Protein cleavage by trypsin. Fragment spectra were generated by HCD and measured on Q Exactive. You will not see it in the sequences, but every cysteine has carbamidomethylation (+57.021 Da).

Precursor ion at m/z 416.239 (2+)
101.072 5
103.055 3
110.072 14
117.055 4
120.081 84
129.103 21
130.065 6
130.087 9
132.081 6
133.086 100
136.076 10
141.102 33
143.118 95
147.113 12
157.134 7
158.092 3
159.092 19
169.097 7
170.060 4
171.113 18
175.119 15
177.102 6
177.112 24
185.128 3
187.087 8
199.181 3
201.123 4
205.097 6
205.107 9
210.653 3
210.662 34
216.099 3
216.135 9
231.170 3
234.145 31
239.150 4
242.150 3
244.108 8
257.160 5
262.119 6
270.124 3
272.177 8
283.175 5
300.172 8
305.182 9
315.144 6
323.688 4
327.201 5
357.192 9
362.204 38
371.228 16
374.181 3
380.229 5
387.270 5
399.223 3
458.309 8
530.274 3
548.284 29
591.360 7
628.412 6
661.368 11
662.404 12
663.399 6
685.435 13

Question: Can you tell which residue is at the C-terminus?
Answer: Lysine, written K.

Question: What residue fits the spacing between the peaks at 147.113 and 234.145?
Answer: gap=87.032; residue=serine (S); residue mass=87.032

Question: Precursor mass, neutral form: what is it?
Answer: In daltons, 830.463, from (m/z − 1.00728) × 2.

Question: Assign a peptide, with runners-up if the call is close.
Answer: GLLWGASK, probability 99%

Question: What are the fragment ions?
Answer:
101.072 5 ?
103.055 3 ?
110.072 14 ?
117.055 4 ?
120.081 84 ?
129.103 21 y_1-H2O
130.065 6 ?
130.087 9 y_1-NH3
132.081 6 ?
133.086 100 ?
136.076 10 ?
141.102 33 ?
143.118 95 a_2
147.113 12 y_1
157.134 7 ?
158.092 3 ?
159.092 19 immonium W
169.097 7 ?
170.060 4 ?
171.113 18 b_2
175.119 15 ?
177.102 6 ?
177.112 24 ?
185.128 3 ?
187.087 8 ?
199.181 3 ?
201.123 4 ?
205.097 6 ?
205.107 9 ?
210.653 3 ?
210.662 34 ?
216.099 3 int(GAS)
216.135 9 y_2-H2O
231.170 3 ?
234.145 31 y_2
239.150 4 ?
242.150 3 ?
244.108 8 ?
257.160 5 ?
262.119 6 ?
270.124 3 ?
272.177 8 ?
283.175 5 ?
300.172 8 ?
305.182 9 y_3
315.144 6 int(WGA)
323.688 4 ?
327.201 5 ?
357.192 9 int(LWG)
362.204 38 y_4
371.228 16 ?
374.181 3 ?
380.229 5 ?
387.270 5 ?
399.223 3 ?
458.309 8 ?
530.274 3 y_5-H2O
548.284 29 y_5
591.360 7 ?
628.412 6 ?
661.368 11 y_6
662.404 12 ?
663.399 6 ?
685.435 13 ?

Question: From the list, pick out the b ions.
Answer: b2.

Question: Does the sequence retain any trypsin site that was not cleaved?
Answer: None.

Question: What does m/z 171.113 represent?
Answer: m/z 171.113 = b_2; the first 2 residues (GL), charge 1+.

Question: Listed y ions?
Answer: y1, y2, y3, y4, y5 and y6.